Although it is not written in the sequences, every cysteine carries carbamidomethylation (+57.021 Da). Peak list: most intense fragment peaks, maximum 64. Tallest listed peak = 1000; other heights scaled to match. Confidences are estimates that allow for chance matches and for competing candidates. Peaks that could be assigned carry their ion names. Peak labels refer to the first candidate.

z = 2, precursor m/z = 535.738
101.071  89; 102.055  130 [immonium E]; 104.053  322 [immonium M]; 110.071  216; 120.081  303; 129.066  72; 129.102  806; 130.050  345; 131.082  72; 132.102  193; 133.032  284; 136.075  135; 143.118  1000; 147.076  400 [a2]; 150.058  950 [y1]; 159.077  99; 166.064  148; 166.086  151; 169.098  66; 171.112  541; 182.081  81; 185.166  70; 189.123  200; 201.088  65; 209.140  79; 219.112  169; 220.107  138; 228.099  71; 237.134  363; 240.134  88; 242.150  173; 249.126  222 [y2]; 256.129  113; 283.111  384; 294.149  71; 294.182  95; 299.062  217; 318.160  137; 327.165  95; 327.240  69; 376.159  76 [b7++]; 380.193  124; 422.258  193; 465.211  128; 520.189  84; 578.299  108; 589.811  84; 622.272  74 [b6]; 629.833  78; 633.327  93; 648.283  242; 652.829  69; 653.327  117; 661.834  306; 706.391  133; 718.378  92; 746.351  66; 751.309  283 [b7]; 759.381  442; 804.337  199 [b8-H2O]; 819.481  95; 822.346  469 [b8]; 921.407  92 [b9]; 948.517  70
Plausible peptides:
* SSKMGMEAVM (fair)
Observed mass: 1069.461 Da

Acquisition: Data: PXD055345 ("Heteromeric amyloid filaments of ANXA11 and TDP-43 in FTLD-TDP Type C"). Taxonomy: Homo sapiens. Sample details: material: prefrontal cortex, sarkosyl-insoluble filament extract; clinical group: FTLD-TDP type C; extract: sarkosyl-insoluble, chymotrypsin digest; fraction: 2. Protein cleavage by chymotrypsin. Instrument and fragmentation method: Q Exactive Plus, HCD.